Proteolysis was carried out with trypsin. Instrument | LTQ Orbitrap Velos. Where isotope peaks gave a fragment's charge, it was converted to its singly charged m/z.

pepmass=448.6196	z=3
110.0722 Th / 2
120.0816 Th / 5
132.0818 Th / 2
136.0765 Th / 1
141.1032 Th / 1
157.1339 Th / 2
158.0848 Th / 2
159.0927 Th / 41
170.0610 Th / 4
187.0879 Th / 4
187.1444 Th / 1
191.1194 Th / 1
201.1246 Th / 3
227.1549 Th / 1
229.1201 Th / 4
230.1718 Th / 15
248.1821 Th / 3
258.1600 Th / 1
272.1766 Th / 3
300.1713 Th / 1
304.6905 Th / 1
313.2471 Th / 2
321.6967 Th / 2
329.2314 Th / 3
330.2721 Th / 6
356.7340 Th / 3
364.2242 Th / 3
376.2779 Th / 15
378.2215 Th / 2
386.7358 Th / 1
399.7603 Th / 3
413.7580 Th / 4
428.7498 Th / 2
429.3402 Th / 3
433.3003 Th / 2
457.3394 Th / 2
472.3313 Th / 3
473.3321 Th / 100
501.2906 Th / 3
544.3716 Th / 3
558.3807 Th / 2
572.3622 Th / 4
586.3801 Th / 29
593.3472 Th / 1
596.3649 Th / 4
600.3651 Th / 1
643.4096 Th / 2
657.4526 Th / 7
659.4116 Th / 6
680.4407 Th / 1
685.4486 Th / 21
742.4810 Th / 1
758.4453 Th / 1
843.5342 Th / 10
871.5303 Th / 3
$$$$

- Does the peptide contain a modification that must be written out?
  Yes, modified as follows: a TMT 6/10/11-plex tag on K3 and a TMT 6/10/11-plex tag on K7.

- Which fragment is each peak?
  W immonium 159.0927
a(2)+ 201.1246
b(2)+ 229.1201
tag ion 230.1718
y(3)-NH3++ 321.6967
y(1)+ 376.2779
K[TMT6plex]V-CO internal 429.3402
K[TMT6plex]V internal 457.3394
y(2)+ 473.3321
DK[TMT6plex]V internal 572.3622
b(3)+ 586.3801
a(4)+ 657.4526
y(3)+ 659.4116
b(4)+ 685.4486
DK[TMT6plex]VW internal 758.4453
a(5)+ 843.5342
b(5)+ 871.5303

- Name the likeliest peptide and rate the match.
  LDK[TMT6plex]VWPK[TMT6plex]
Confidence: 95%

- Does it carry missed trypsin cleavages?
  Missed sites: 1, after K3.